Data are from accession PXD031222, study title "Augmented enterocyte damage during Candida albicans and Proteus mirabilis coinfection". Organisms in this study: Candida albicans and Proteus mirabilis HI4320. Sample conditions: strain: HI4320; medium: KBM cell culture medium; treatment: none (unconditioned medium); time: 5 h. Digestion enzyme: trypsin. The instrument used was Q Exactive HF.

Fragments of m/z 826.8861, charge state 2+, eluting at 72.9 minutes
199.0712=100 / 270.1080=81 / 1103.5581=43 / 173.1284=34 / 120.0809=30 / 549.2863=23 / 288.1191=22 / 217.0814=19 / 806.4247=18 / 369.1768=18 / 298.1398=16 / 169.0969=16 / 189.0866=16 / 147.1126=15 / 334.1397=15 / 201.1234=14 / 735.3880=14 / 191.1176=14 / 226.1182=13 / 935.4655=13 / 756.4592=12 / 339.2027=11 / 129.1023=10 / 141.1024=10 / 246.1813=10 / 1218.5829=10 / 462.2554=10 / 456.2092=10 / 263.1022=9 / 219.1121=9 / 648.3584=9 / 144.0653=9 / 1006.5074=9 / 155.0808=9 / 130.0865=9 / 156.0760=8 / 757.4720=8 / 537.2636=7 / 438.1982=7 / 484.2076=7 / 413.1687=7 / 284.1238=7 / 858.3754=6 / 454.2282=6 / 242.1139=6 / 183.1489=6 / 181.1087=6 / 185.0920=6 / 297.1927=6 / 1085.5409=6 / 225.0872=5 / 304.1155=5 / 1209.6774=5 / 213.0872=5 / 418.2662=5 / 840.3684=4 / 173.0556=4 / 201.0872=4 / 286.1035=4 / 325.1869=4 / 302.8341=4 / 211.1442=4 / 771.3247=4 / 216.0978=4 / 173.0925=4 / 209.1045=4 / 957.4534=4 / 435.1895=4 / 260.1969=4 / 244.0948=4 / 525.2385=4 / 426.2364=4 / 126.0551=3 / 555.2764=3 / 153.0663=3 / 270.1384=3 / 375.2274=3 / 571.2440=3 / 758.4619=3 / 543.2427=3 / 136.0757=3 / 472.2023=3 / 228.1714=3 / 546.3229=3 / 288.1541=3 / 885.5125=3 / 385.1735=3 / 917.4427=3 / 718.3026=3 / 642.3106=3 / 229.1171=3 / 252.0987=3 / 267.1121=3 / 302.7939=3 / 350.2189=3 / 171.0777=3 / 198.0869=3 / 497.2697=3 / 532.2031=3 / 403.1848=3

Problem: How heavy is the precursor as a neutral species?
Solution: It comes to 1651.758 Da, via (m/z − 1.00728) × 2.

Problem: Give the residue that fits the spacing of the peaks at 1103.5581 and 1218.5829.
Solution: Gap: 115.0248 | Match: aspartate (D) | Residue mass: 115.0269

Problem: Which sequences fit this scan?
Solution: DTAFDPAEASVSSEVK (firm)

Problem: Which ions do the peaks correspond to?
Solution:
| m/z | ion |
|---|---|
| 147.11 | y1 |
| 246.18 | y2 |
| 375.23 | y3 |
| 462.26 | y4 |
| 549.29 | y5 |
| 648.36 | y6 |
| 735.39 | y7 |
| 806.42 | y8 |
| 935.47 | y9 |
| 1006.51 | y10 |
| 1103.56 | y11 |
| 1218.58 | y12 |
| 217.08 | b2 |
| 288.12 | b3 |
| 435.19 | b4 |
| 718.30 | b7 |
| 129.10 | y1-H2O |
| 130.09 | y1-NH3 |
| 228.17 | y2-H2O |
| 1085.54 | y11-H2O |
| 199.07 | b2-H2O |
| 270.11 | b3-H2O |
| 532.20 | b5-H2O |
| 189.09 | a2 |
| 141.10 | int PA-CO |
| 155.08 | int TA-H2O |
| 169.10 | int PA |
| 173.09 | int TA |
| 185.09 | int DP-CO |
| 191.12 | int AF-CO |
| 201.09 | int AE |
| 213.09 | int DP |
| 219.11 | int AF |
| 229.12 | int EV |
| 263.10 | int FD |
| 284.12 | int DPA |
| 286.10 | int SSE-H2O |
| 298.14 | int PAE |
| 304.12 | int SSE |
| 334.14 | int AFD |
| 369.18 | int PAEA |
| 403.18 | int VSSE |
| 413.17 | int DPAE |
| 456.21 | int PAEAS |
| 555.28 | int PAEASV |
| 120.08 | F immonium |
Further peaks fit a co-eluting peptide: SLSPGHTFC[Carbamidomethyl]AHAPGAVEPLQSAIK, charge 3, m/z 825.75; its peaks: b2 201.12, y2 260.20, b3 288.15, y4 418.27, y5 546.32, y7 756.46, y12 1209.68